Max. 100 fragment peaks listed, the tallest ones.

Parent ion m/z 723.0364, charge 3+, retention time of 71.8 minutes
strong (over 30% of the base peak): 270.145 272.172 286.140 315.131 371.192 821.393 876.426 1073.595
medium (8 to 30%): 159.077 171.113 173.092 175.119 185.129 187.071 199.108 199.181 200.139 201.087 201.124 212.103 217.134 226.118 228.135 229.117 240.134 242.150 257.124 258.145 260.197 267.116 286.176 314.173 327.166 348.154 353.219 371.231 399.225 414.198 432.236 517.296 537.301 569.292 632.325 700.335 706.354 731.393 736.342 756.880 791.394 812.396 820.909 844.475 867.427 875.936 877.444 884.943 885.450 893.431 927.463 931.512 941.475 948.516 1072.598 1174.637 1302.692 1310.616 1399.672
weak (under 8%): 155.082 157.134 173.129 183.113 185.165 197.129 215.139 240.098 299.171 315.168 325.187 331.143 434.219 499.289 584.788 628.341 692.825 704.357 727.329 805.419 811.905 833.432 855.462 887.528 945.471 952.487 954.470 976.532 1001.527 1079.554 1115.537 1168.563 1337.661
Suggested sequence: GDLIQQISEDHSLVN[Deamidated]EQIK
Confidence: 99%
PTMs: deamidation on N15
Chemical formula: C92H151N25O35
Monoisotopic mass: 2166.0804 Da
Backbone bonds with an ion: 12 of 18
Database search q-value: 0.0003
Organism: Myxococcus xanthus
Measured neutral mass: 2166.087 Da
Fragment annotation: 258.15 a3, 260.20 y2, 286.14 b3, 371.19 internal-EQI, 371.23 y3-NH3, 399.23 b4, 499.29 y4-H2O, 517.30 y4, 632.33 y5, 700.34 y12 2+, 731.39 y6, 756.88 y13 2+, 811.91 y14-H2O 2+, 812.40 y14-NH3 2+, 820.91 y14 2+, 844.48 y7, 855.46 b8, 875.94 y15-H2O 2+, 876.43 y15-NH3 2+, 884.94 y15 2+, 885.45 y15 2+ isotope, 931.51 y8, 941.48 y16 2+, 1399.67 y12

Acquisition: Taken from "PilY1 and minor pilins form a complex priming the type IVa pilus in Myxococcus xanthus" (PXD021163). The specimen is from Myxococcus xanthus DK 1622. The sample: strain: DK1622 derivative. Protease used: trypsin. Instrument of acquisition: Q Exactive.